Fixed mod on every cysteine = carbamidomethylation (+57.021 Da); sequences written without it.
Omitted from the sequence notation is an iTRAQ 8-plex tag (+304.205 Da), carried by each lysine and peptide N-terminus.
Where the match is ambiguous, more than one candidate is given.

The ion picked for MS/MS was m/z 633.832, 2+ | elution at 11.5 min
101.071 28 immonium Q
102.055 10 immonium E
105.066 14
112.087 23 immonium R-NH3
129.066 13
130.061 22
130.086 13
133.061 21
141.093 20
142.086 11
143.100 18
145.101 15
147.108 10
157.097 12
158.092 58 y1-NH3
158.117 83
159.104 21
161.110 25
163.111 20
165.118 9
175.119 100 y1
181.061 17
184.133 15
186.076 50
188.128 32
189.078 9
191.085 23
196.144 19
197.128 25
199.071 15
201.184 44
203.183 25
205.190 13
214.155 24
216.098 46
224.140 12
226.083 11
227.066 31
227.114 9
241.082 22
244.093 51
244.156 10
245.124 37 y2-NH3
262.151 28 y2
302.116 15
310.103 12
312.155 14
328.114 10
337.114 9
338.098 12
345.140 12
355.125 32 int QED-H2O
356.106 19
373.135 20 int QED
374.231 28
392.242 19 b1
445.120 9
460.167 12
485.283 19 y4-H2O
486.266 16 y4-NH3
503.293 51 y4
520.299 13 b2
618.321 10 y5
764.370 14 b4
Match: SQEDQLSR
Estimated confidence: 99%
Monoisotopic mass: 1265.6518 Da
Intensity explained: 33%
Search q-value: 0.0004

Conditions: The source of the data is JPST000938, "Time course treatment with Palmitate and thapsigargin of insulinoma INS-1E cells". The origin of the sample is Rattus rattus. Experimental condition: material: INS-1E insulinoma cells; strain: INS-1E. Cleavage enzyme: trypsin. Mass spectrometer LTQ Orbitrap Velos, fragmentation HCD.